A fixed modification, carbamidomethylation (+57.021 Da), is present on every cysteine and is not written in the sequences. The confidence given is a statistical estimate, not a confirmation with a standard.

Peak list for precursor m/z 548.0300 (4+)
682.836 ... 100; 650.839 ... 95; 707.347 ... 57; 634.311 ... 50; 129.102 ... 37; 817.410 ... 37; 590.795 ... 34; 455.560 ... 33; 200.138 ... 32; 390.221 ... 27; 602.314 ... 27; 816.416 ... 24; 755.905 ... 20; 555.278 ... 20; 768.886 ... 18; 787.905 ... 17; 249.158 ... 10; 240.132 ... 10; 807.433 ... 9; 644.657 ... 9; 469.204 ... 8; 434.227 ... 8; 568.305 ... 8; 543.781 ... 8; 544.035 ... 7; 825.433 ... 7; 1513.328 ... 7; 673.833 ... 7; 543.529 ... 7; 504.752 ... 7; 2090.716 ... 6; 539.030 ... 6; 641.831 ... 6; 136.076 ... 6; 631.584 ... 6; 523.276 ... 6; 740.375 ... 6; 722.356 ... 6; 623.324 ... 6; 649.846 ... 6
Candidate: EKNDKPLPSATARPNTFM[+15.9949]R
Conf.: firm
Protein: Eukaryotic translation initiation factor 4 gamma 3 (EIF4G3, O43432) | Order not fixed by the main ion series: E1-K2, N3-D4, P6-L7, A12-F17, M18-R19
Labelled peaks: 504.75 y8²⁺; 555.28 y9²⁺ +T; 590.80 y10²⁺ +A; 634.31 y11²⁺ +S; 682.84 y12²⁺ +P; 455.56 y12³⁺; 787.91 y14²⁺ +PL; 568.31 y15³⁺ +K; 644.66 y17³⁺ +ND; 623.32 b17³⁺; 523.28 y9-CH4SO²⁺; 602.31 y11-CH4SO²⁺; 650.84 y12-CH4SO²⁺; 673.83 y12-H2O²⁺; 755.91 y14-CH4SO²⁺; 240.13 b2-H2O; 469.20 b4-H2O; 807.43 b7-H2O; 543.53 p-H2O⁴⁺; 543.78 p-H2O⁴⁺+i; 544.04 p-H2O⁴⁺+2i

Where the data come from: The specimen is from Homo sapiens. Digestion of the proteins employed trypsin. The experiment used HCD for fragmentation.